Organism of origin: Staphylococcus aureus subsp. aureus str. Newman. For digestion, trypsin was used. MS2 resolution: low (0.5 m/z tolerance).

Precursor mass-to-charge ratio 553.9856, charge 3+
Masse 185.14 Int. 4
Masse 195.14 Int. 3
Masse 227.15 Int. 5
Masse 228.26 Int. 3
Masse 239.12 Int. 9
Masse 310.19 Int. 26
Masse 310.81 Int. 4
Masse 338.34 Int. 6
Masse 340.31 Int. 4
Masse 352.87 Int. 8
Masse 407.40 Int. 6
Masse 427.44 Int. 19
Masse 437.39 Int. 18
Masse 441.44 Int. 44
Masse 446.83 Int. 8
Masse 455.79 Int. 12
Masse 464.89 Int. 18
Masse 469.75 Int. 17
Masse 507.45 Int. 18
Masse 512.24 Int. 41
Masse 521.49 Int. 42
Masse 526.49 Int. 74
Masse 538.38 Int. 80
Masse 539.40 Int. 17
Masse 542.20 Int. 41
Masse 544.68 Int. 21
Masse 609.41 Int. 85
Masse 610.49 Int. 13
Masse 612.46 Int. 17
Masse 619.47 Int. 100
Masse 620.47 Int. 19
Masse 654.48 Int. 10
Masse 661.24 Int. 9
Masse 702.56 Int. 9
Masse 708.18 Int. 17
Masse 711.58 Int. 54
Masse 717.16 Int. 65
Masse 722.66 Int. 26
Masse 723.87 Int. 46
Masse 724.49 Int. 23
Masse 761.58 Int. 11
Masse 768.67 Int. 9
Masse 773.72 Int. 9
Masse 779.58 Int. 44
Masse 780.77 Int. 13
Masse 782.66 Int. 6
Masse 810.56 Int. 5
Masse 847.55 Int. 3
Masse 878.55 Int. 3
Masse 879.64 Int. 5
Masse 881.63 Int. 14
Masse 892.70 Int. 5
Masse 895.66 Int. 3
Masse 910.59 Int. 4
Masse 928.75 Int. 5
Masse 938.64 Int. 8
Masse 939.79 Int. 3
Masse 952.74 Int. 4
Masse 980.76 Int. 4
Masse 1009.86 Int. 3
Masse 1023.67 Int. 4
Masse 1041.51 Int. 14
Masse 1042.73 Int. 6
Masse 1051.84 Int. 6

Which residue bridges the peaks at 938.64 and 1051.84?
Gap: 113.20 | Match: leucine or isoleucine (L/I) | Residue mass: 113.08

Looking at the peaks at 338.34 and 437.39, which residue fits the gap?
The gap amounts to 99.05; the matching residue is valine (V) at residue mass 99.07.

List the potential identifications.
VKDKAPEIGLATVYR
Reliability: 99%

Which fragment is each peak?
609.41 (y5) | 538.38 (y4) | 526.49 (b10^2+) | 717.16 (y13^2+) | 441.44 (b8^2+) | 779.58 (y7) | 722.66 (y6) | 437.39 (y3) | 469.75 (b9^2+) | 539.40 (y4 isotope) | 708.18 (y13-18^2+) | 612.46 (b12^2+) | 881.63 (b8) | 610.49 (y5 isotope) | 780.77 (y7 isotope) | 938.64 (b9) | 446.83 (y8^2+) | 338.34 (y2) | 1051.84 (b10) | 892.70 (y8) | 228.26 (b2) | 939.79 (b9 isotope)

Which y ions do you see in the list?
y2, y3, y4, y5, y6, y7, y8 and y13.

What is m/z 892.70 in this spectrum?
The peak at m/z 892.70 is the ion y8, which here means the last 8 residues (IGLATVYR), charge 1+.

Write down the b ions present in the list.
b2, b8, b9, b10 and b12.

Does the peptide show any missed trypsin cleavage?
Missed sites: 2, after K2 and K4.